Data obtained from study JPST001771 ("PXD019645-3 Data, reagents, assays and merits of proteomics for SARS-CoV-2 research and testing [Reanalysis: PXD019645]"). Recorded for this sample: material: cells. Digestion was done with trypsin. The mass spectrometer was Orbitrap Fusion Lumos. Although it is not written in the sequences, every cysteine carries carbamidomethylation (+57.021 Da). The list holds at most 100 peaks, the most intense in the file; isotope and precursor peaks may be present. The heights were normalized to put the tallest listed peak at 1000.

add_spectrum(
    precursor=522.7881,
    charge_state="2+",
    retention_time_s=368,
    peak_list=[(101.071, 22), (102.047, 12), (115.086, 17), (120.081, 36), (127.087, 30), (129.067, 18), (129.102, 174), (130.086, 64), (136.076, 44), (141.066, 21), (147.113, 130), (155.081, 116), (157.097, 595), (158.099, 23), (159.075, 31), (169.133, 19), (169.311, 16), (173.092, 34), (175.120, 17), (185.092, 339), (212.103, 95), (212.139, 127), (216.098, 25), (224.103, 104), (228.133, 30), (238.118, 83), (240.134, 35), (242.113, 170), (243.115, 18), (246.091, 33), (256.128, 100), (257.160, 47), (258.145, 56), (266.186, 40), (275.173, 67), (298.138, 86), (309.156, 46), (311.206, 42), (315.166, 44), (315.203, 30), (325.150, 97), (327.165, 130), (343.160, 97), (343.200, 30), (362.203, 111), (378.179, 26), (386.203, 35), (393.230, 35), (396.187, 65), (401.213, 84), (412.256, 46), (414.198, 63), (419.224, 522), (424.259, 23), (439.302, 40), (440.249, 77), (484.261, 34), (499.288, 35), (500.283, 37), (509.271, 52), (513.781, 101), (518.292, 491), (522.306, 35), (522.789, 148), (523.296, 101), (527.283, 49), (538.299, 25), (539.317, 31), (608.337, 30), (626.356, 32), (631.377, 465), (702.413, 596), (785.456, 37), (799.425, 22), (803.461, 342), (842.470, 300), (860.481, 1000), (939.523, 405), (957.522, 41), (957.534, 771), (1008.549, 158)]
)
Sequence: SPGNKVSDIK (probable)
Molecular formula: C44H77N13O16 | Mass error: +0.5 ppm | Bond coverage: 4 of 9 | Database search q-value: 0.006 | Measured neutral mass: 1043.562 Da | Stretches of unproven order: N4-I9
Interpreted peaks: 860.481 [y8], 957.534 [y9], 157.097 [a2], 939.523 [y9-H2O], 803.461 [y7], 185.092 [b2], 842.470 [y8-H2O], 129.102 [y1-H2O], 242.113 [b3], 522.789 [precursor(2+)], 147.113 [y1], 327.165 [b7-NH3(2+)], 155.081 [int. PG], 224.103 [b3-H2O], 513.781 [precursor-H2O(2+)], 130.086 [y1-NH3], 785.456 [y7-H2O], 393.230 [y7-H2O(2+)], 127.087 [int. PG-CO], 315.203 [int. KVS], 158.099 [a2 M+1], 243.115 [b3 M+1]